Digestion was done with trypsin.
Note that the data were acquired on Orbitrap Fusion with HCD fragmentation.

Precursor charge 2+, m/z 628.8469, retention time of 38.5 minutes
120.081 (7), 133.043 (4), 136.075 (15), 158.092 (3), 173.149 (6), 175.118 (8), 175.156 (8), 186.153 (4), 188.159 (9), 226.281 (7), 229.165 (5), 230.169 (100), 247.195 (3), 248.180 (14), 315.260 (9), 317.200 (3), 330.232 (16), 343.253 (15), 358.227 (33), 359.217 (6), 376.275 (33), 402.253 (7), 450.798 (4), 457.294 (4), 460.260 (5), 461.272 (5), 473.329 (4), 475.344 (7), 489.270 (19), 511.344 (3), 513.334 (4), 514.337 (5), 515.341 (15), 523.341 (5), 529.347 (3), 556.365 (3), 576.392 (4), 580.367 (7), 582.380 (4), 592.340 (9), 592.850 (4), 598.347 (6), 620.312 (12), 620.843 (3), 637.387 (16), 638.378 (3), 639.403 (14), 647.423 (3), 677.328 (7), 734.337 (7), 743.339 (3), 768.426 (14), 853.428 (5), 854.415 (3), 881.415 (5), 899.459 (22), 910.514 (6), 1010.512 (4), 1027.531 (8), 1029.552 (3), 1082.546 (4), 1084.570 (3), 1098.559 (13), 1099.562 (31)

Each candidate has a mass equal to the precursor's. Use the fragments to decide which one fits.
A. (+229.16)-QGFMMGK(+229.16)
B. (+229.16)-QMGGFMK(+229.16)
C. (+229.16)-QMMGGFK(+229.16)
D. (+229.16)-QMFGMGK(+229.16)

Result: C, (+229.16)-QMMGGFK(+229.16).

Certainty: very high
Annotation: immonium F = 120.081 | cleaved tag = 230.169 | a1 = 330.232 | b1 = 358.227 | y1 = 376.275 | a2 = 461.272 | b2 = 489.270 | y2 = 523.341 | y3 = 580.367 | b3 = 620.312 | y4 = 637.387 | b4 = 677.328 | y5 = 768.426 | a6 = 853.428 | b6 = 881.415 | y6 = 899.459